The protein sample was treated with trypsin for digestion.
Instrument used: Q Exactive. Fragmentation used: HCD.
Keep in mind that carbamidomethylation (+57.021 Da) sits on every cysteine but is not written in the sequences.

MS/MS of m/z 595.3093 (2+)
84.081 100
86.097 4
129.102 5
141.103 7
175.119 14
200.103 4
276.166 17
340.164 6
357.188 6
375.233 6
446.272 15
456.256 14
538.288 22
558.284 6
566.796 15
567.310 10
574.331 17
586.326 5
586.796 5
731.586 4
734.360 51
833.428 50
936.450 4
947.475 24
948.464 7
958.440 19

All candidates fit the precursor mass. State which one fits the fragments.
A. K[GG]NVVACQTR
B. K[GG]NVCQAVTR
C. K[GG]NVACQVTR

Option B. The counts of b and y ions that match are 7 for A, 10 for B and 8 for C.

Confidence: high
Marked peaks: 175.119 -> y1; 276.166 -> y2; 375.233 -> y3; 446.272 -> y4; 574.331 -> y5; 734.360 -> y6; 833.428 -> y7; 947.475 -> y8; 357.188 -> b2; 456.256 -> b3; 340.164 -> b2-NH3; 586.796 -> parent-NH3++; 200.103 -> int(QA)